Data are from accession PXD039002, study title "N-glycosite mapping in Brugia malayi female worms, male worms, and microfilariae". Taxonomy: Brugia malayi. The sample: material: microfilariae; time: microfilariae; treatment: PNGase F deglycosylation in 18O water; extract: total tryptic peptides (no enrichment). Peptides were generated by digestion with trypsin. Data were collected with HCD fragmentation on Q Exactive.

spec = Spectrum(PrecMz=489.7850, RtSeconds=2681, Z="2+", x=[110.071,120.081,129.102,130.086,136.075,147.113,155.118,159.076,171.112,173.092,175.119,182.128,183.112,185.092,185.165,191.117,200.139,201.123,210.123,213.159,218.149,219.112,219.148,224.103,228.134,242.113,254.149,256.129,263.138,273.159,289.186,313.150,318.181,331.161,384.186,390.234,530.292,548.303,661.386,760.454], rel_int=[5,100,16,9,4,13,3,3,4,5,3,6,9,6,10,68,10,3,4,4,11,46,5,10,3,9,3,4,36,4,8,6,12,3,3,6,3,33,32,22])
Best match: AFVLGTTAAK, probability 99%
Modifications: none | Monoisotopic mass: 977.5546 Da | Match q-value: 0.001 | Species: Brugia malayi
Fragment ions:
F immonium: 120.081
y1-H2O: 129.102
y1-NH3: 130.086
y1: 147.113
GT internal: 159.076
LG internal: 171.112
TA internal: 173.092
VL-CO internal: 185.165
a2: 191.117
y2-H2O: 200.139
y2-NH3: 201.123
VL internal: 213.159
y2: 218.149
b2: 219.112
y3: 289.186
b3: 318.181
GTTA internal: 331.161
y4: 390.234
y6-H2O: 530.292
y6: 548.303
y7: 661.386
y8: 760.454